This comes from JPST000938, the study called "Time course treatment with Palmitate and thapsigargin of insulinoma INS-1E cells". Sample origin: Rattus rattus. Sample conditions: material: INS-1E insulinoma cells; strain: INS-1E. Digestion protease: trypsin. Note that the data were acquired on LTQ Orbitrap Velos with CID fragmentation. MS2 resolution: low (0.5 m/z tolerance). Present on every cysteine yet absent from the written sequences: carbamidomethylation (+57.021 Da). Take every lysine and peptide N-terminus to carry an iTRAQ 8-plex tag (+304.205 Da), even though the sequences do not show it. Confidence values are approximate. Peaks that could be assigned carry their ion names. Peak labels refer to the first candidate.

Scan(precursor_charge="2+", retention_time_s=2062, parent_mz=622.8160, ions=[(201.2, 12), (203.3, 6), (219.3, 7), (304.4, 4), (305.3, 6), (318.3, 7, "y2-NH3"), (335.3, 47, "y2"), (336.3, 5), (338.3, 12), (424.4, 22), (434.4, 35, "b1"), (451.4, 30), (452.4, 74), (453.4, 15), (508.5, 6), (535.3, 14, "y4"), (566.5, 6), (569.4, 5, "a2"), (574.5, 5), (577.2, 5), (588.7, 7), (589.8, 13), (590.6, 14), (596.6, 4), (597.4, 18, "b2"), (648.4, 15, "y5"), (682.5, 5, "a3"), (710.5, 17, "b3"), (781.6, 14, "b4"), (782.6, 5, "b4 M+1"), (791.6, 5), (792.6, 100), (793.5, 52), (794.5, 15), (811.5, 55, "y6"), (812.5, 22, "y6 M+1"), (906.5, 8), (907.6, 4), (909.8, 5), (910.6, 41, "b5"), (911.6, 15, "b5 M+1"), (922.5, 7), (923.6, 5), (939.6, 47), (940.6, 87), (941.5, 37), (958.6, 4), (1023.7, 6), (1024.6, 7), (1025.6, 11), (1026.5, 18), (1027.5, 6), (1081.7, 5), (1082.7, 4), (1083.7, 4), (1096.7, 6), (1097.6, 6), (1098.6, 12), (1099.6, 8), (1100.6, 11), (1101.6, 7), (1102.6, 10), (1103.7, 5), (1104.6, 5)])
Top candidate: EYLAECR
Est. probability: 95%
Formula: C46[13C]7H85N14[15N]O17S | Precursor mass error: +0.1 ppm | Matched intensity: 29% | Protein: Paternally-expressed gene 3 protein (Peg3, A0A8I5Y6D0)